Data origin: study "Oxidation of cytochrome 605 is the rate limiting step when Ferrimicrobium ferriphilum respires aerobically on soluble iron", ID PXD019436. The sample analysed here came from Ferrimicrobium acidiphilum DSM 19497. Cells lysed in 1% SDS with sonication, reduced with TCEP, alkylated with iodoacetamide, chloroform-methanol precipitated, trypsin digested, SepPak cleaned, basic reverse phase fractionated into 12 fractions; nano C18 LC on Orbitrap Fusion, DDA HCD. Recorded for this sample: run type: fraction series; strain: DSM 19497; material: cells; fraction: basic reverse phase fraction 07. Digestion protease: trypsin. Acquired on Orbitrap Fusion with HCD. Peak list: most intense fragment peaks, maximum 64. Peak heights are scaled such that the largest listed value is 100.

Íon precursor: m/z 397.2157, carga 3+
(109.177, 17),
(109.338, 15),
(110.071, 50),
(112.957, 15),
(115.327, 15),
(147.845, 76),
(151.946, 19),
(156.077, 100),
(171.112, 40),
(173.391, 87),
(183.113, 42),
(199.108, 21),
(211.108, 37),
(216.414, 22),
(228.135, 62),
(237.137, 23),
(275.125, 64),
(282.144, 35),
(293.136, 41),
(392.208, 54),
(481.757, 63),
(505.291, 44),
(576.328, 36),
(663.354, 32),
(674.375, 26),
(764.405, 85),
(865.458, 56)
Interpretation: INPTTSAIVHH - 99%
PTMs: none; Theoretical neutral mass: 1188.6251 Da; Backbone bonds with an ion: 9 of 10; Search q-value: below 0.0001; Source protein: NADH-quinone oxidoreductase subunit M (nuoM, A0A0D8FWL1); Precursor neutral mass: 1188.625 Da; Termini: one end was not made by the enzyme
Assignments:
156.077  y1
293.136  y2
392.208  y3
505.291  y4
576.328  y5
663.354  y6
764.405  y7
865.458  y8
481.757  y9²⁺
228.135  b2
275.125  y2-H2O
211.108  b2-NH3
171.112  PT-CO internal
199.108  PT internal
237.137  VH internal
110.071  immonium H